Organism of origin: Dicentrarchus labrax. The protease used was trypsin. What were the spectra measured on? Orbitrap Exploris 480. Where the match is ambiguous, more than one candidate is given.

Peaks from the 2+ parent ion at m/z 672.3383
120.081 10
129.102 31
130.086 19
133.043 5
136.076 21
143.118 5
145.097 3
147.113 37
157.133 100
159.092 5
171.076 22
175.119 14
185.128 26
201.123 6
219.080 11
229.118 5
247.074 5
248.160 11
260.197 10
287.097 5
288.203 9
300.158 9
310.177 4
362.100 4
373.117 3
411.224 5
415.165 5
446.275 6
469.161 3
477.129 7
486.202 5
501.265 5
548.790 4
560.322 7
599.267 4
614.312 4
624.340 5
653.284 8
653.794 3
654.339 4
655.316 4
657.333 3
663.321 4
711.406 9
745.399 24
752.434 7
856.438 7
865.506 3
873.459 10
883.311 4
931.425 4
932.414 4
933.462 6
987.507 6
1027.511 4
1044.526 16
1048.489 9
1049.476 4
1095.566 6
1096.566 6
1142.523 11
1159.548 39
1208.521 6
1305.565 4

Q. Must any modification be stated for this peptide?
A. No modifications to list.

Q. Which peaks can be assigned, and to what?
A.
- 147.113: y1
- 260.197: y2
- 446.275: y3
- 560.322: y4
- 745.399: y6
- 873.459: y7
- 987.507: y8
- 1044.526: y9
- 1159.548: y10
- 185.128: b2
- 300.158: b3
- 129.102: y1-H2O
- 130.086: y1-NH3
- 657.333: y5-NH3
- 856.438: y7-NH3
- 1142.523: y10-NH3
- 653.284: b7-NH3
- 157.133: a2
- 201.123: ID-CO internal
- 229.118: ID internal
- 287.097: DGN internal
- 159.092: imm(W)

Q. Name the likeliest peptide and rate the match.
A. AIDGNQANNWIK, confident